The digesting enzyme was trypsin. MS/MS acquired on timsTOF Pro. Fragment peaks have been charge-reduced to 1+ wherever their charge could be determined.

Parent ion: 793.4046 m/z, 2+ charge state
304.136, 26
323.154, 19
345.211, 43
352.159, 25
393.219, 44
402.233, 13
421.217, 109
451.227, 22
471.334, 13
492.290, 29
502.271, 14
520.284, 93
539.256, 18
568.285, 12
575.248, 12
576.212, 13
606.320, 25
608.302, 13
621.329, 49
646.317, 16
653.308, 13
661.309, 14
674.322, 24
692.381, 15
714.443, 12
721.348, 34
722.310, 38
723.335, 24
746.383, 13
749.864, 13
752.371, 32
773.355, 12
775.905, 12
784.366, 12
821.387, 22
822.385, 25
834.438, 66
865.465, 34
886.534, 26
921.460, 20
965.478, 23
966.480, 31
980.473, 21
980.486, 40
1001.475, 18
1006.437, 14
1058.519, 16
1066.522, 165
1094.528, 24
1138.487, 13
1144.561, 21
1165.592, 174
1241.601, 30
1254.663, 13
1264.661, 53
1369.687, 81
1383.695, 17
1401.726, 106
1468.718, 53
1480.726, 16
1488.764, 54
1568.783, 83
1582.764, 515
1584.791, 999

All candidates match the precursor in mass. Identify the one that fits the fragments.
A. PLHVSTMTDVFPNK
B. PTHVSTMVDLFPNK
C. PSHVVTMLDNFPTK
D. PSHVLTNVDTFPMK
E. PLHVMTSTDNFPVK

Answer: C

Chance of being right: 99%
Interpreted peaks: 1165.59 y10, 1066.52 y9, 421.22 b4, 1401.73 y12, 520.28 b5, 834.44 y7, 1488.76 y13, 1264.66 y11, 621.33 b6, 345.21 y3, 980.49 b9, 865.47 b8, 721.35 y6, 752.37 b7, 1241.60 b11, 492.29 y4, 304.14 b3-H2O, 606.32 y5, 1094.53 b10, 965.48 y8, 539.26 b10-NH3++, 1383.70 y12-H2O, 661.31 b12-NH3++, 502.27 b5-H2O